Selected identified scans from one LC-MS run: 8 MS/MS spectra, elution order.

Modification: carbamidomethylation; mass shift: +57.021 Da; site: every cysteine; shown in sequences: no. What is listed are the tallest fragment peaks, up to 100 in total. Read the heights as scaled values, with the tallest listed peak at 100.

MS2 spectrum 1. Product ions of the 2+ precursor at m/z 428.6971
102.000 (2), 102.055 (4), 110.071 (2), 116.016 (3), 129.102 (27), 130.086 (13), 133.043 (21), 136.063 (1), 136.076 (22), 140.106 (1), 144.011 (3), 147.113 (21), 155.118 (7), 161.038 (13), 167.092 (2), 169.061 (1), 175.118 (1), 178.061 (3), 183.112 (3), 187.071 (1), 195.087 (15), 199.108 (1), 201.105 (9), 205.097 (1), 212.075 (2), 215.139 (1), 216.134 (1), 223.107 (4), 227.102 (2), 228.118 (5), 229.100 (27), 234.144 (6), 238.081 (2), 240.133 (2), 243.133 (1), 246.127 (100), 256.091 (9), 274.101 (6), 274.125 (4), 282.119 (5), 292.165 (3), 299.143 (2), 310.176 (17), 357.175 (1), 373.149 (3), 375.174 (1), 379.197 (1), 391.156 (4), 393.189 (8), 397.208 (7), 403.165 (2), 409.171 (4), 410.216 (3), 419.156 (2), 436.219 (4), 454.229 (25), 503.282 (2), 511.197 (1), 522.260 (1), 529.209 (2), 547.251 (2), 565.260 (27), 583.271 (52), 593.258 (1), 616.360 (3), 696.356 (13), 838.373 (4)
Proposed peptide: CIEGSYK (confident)
Modifications: only the fixed ones
Molecular formula: C36H57N9O13S
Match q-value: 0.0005
Peak identities:
- y1+, 147.113
- y2+, 310.176
- y3+, 397.208
- y4+, 454.229
- y5+, 583.271
- y6+, 696.356
- b2+, 274.125
- b3+, 403.165
- y1-H2O+, 129.102
- y1-NH3+, 130.086
- y2-H2O+, 292.165
- y3-H2O+, 379.197
- y4-H2O+, 436.219
- y5-H2O+, 565.260
- b5-H2O+, 529.209
- a1+, 133.043
- a2+, 246.127
- int(EG-H2O), 169.061
- int(EG), 187.071
- int(IE-CO), 215.139
- int(IE), 243.133
- int(EGS-H2O), 256.091
- int(EGS), 274.101
- imm(E), 102.055
- imm(Y), 136.076

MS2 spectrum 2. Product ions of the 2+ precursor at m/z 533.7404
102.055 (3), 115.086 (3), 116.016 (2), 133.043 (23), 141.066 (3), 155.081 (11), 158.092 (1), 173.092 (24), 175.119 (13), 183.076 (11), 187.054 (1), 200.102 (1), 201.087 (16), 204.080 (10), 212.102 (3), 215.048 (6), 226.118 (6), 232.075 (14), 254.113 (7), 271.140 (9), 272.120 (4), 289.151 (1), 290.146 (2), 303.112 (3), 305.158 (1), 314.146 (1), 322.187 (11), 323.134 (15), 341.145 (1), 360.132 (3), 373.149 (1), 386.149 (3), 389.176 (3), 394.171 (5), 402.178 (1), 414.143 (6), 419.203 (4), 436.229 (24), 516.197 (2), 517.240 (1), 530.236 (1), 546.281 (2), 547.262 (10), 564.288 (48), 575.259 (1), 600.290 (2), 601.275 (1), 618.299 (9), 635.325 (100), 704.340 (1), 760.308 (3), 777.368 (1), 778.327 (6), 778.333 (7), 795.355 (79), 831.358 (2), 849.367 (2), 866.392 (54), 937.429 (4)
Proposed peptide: EAACAQNFR (confident)
Modifications: only the fixed ones
Molecular formula: C43H67N15O15S
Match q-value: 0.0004
Peak identities:
- y1+, 175.119
- y2+, 322.187
- y3+, 436.229
- y4+, 564.288
- y5+, 635.325
- y6+, 795.355
- y7+, 866.392
- y8+, 937.429
- b2+, 201.087
- b3+, 272.120
- y1-NH3+, 158.092
- y2-NH3+, 305.158
- y3-NH3+, 419.203
- y4-H2O+, 546.281
- y4-NH3+, 547.262
- y5-NH3+, 618.299
- y6-NH3+, 778.333
- y7-NH3+, 849.367
- b2-H2O+, 183.076
- b3-H2O+, 254.113
- b4-H2O+, 414.143
- a1+, 102.055
- a2+, 173.092
- int(AQ), 200.102
- int(AC-CO), 204.080
- int(AC), 232.075
- int(AAC), 303.112
- int(AQN), 314.146
- int(CAQ), 360.132
- imm(C(cam)), 133.043

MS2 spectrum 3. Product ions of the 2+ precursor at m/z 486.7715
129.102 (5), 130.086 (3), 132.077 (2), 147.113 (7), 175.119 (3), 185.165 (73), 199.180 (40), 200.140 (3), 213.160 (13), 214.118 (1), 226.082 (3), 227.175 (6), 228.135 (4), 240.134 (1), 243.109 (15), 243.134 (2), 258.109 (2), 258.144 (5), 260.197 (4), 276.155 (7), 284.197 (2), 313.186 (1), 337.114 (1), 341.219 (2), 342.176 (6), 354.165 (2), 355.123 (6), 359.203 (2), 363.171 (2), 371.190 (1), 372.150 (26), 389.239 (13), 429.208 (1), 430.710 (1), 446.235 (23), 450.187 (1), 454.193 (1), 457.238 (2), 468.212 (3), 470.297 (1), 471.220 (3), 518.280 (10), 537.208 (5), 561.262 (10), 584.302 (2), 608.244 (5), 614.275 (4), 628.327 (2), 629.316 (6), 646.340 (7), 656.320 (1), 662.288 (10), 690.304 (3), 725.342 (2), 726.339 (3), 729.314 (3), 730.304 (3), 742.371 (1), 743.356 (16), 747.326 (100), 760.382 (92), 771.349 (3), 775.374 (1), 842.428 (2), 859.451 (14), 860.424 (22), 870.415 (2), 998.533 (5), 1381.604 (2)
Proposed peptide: LVNQEIEK (confident)
Modifications: none
Molecular formula: C42H73N11O15
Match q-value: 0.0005
Peak identities:
- y1+, 147.113
- y2+, 276.155
- y3+, 389.239
- y4+, 518.280
- y5+, 646.340
- y6+, 760.382
- y7+, 859.451
- b2+, 213.160
- b5+, 584.302
- y1-H2O+, 129.102
- y1-NH3+, 130.086
- y2-H2O+, 258.144
- y5-H2O+, 628.327
- y5-NH3+, 629.316
- y6-H2O+, 742.371
- y6-NH3+, 743.356
- y7-NH3+, 842.428
- a2+, 185.165
- int(VN), 214.118
- int(NQ), 243.109
- int(EI), 243.134
- int(QE), 258.109
- int(VNQ), 342.176
- int(QEI), 371.190
- int(NQE), 372.150
- int(VNQE), 471.220

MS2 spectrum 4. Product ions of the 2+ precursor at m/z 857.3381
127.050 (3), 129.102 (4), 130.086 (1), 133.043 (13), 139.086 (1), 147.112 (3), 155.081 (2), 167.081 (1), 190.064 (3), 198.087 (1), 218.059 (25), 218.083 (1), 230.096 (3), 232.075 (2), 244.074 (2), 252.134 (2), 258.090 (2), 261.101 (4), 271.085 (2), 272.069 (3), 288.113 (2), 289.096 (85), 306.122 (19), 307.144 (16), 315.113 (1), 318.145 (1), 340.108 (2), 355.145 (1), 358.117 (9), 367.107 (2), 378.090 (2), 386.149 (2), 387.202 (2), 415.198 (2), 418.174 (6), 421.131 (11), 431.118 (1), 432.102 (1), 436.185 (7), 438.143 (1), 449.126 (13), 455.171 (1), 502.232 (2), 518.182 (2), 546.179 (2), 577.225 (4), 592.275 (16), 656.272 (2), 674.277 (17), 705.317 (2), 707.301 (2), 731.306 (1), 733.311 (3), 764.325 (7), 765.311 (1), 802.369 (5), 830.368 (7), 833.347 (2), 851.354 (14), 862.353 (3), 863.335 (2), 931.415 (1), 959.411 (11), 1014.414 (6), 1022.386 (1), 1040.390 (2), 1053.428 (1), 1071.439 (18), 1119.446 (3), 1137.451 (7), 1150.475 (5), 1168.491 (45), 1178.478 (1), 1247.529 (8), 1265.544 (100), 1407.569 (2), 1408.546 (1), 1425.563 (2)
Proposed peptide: CGACPPGYSGDGVECK (confident)
Modifications: only the fixed ones
Molecular formula: C68H104N20O26S3
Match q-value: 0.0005
Peak identities:
- y1+, 147.112
- y2+, 307.144
- y3+, 436.185
- y5+, 592.275
- y6+, 707.301
- y7+, 764.325
- y8+, 851.354
- y9+, 1014.414
- y10+, 1071.439
- y11+, 1168.491
- y12+, 1265.544
- y13+, 1425.563
- b2+, 218.059
- b3+, 289.096
- b4+, 449.126
- b5+, 546.179
- y1-H2O+, 129.102
- y1-NH3+, 130.086
- y3-H2O+, 418.174
- y8-H2O+, 833.347
- y10-H2O+, 1053.428
- y11-H2O+, 1150.475
- y12-H2O+, 1247.529
- y13-H2O+, 1407.569
- y13-NH3+, 1408.546
- b3-H2O+, 271.085
- b4-H2O+, 431.118
- a1+, 133.043
- a2+, 190.064
- a3+, 261.101
- a4+, 421.131
- a5+, 518.182
- int(PG), 155.081
- int(CP-CO), 230.096
- int(AC), 232.075
- int(PPG), 252.134
- int(CP), 258.090
- int(PGY), 318.145
- int(CPP), 355.145
- int(GACP), 386.149
- int(PPGY), 415.198
- int(PPGYS), 502.232
- int(PGYSGD), 577.225

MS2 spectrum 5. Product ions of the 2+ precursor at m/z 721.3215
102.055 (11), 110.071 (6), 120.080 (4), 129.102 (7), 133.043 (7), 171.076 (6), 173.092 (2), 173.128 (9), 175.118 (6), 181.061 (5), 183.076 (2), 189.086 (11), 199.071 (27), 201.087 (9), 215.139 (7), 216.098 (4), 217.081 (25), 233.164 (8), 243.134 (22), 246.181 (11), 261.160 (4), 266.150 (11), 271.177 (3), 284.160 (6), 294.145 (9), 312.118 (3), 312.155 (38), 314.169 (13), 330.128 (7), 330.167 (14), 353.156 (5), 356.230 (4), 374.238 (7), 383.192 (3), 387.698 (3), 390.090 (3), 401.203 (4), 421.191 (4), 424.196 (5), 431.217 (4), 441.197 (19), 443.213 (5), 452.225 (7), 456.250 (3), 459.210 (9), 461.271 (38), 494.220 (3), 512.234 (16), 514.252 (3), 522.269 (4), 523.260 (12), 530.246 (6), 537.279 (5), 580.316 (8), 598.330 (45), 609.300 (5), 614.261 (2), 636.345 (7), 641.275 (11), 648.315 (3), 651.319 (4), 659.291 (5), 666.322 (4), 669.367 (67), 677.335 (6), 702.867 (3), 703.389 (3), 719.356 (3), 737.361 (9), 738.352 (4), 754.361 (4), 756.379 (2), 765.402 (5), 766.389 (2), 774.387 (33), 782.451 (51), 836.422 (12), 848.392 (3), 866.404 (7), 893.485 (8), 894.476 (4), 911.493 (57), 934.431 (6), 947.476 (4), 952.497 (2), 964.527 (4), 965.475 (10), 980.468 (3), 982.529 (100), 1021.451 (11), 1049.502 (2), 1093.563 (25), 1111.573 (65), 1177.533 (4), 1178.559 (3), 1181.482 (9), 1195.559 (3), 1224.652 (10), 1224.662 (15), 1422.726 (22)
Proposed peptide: FLCSCPPGYQGR (fairly confident)
Modifications: only the fixed ones
Molecular formula: C62H92N18O18S2
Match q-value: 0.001
Peak identities:
- y1+, 175.118
- y4+, 523.260
- y6+, 677.335
- y7+, 774.387
- y7++, 387.698
- y9+, 1021.451
- y10+, 1181.482
- b2+, 261.160
- b3+, 421.191
- a2+, 233.164
- imm(F), 120.080
- imm(C(cam)), 133.043
Further peaks fit a co-eluting peptide: ESLEAEIAHSQVK, charge 2, m/z 720.87; its peaks: b2+ 217.081, y2+ 246.181, b3+ 330.167, y3+ 374.238, b4+ 459.210, y4+ 461.271, b5+ 530.246, y5+ 598.330, b6+ 659.291, y6+ 669.367, y7+ 782.451, y8+ 911.493, b9+ 980.468, y9+ 982.529, y10+ 1111.573, b11+ 1195.559, y11+ 1224.662

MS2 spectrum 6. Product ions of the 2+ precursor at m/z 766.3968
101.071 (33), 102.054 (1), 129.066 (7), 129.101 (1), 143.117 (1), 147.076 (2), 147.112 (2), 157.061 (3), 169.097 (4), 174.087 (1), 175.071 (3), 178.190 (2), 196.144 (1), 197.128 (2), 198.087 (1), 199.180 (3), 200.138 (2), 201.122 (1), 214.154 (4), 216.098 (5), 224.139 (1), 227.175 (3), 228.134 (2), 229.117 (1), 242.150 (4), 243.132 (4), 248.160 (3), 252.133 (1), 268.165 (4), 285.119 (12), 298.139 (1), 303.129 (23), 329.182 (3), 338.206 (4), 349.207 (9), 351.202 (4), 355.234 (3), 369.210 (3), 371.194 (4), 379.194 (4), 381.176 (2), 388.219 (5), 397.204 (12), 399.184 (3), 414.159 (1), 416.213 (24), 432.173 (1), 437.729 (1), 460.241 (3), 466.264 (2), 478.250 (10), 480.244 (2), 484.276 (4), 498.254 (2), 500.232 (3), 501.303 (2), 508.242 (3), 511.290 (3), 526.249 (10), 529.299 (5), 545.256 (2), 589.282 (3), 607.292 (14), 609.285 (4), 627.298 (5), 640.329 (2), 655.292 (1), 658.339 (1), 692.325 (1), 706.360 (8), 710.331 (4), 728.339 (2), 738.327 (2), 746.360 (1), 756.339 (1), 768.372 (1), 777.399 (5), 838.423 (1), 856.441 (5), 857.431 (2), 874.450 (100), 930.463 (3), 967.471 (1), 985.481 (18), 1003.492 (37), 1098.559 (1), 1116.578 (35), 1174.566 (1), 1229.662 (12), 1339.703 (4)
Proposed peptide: SSQLLEPAVEETTK (confident)
Modifications: none
Molecular formula: C65H110N16O26
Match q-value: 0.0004
Peak identities:
- y1+, 147.112
- y2+, 248.160
- y3+, 349.207
- y4+, 478.250
- y5+, 607.292
- y6+, 706.360
- y7+, 777.399
- y8+, 874.450
- y8++, 437.729
- y9+, 1003.492
- y10+, 1116.578
- y11+, 1229.662
- b2+, 175.071
- b3+, 303.129
- b4+, 416.213
- b5+, 529.299
- b6+, 658.339
- y1-H2O+, 129.101
- y4-H2O+, 460.241
- y5-H2O+, 589.282
- y8-H2O+, 856.441
- y8-NH3+, 857.431
- y9-H2O+, 985.481
- y10-H2O+, 1098.559
- y12-H2O+, 1339.703
- b2-H2O+, 157.061
- b3-H2O+, 285.119
- b4-NH3+, 399.184
- b5-H2O+, 511.290
- b6-H2O+, 640.329
- a2+, 147.076
- a4+, 388.219
- a5+, 501.303
- int(PA), 169.097
- int(SQ-H2O), 198.087
- int(LL-CO), 199.180
- int(VE-CO), 201.122
- int(QL-CO), 214.154
- int(SQ), 216.098
- int(LL), 227.175
- int(VE), 229.117
- int(QL), 242.150
- int(LE), 243.132
- int(PAV), 268.165
- int(EPA), 298.139
- int(SQL), 329.182
- int(QLL), 355.234
- int(QLLE), 484.276
- int(PAVEE), 526.249
- int(PAVEET), 627.298
- imm(Q), 101.071
- imm(E), 102.054

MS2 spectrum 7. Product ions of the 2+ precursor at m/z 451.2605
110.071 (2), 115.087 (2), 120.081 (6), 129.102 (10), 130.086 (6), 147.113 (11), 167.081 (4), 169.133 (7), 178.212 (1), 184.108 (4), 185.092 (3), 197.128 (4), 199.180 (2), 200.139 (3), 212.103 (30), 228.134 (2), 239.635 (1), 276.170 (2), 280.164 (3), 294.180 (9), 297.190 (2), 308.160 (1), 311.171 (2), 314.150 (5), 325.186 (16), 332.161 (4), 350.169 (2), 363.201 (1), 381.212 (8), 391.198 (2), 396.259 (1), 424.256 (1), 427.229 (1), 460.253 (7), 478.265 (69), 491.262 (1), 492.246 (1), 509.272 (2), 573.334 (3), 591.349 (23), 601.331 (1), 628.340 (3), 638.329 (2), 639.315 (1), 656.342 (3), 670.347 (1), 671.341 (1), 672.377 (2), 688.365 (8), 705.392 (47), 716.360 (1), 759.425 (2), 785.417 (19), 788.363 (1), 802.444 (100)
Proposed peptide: VPNLPSFK (confident)
Modifications: none
Molecular formula: C43H68N10O11
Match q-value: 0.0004
Peak identities:
- y1+, 147.113
- y2+, 294.180
- y3+, 381.212
- y4+, 478.265
- y4++, 239.635
- y5+, 591.349
- y6+, 705.392
- y7+, 802.444
- b2+, 197.128
- b3+, 311.171
- b4+, 424.256
- y1-H2O+, 129.102
- y1-NH3+, 130.086
- y2-H2O+, 276.170
- y3-H2O+, 363.201
- y4-H2O+, 460.253
- y5-H2O+, 573.334
- y6-NH3+, 688.365
- y7-NH3+, 785.417
- a2+, 169.133
- a4+, 396.259
- int(PS-H2O), 167.081
- int(PN-CO), 184.108
- int(PS), 185.092
- int(NL-CO), 200.139
- int(PN), 212.103
- int(NL), 228.134
- int(PSF-H2O), 314.150
- int(PNL), 325.186
- int(PSF), 332.161
- int(PNLPS), 509.272
- int(PNLPSF), 656.342
- imm(F), 120.081

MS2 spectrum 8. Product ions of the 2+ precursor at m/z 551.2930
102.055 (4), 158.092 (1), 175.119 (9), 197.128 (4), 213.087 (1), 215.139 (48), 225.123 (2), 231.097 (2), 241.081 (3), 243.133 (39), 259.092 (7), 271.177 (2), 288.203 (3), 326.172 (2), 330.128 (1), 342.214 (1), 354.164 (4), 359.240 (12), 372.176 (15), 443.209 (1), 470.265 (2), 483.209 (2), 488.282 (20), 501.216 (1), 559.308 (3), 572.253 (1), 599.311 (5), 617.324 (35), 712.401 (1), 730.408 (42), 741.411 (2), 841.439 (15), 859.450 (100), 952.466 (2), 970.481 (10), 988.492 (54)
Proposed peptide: IEELEEALR (confident)
Modifications: none
Molecular formula: C47H80N12O18
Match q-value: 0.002
Peak identities:
- y1+, 175.119
- y2+, 288.203
- y3+, 359.240
- y4+, 488.282
- y5+, 617.324
- y6+, 730.408
- y7+, 859.450
- y8+, 988.492
- b2+, 243.133
- b3+, 372.176
- y1-NH3+, 158.092
- y2-NH3+, 271.177
- y3-NH3+, 342.214
- y5-H2O+, 599.311
- y6-H2O+, 712.401
- y7-H2O+, 841.439
- y8-H2O+, 970.481
- b2-H2O+, 225.123
- b3-H2O+, 354.164
- a2+, 215.139
- int(EE-CO), 231.097
- int(EE-H2O), 241.081
- int(EE), 259.092
- int(EEA), 330.128
- int(LEEA), 443.209
- int(EELE), 501.216
- imm(E), 102.055

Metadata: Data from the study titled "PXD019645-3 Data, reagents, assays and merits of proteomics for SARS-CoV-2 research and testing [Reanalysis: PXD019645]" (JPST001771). Experimental condition: material: cells. Proteins were subjected to digestion with trypsin. For these measurements the instrument was Orbitrap Fusion Lumos.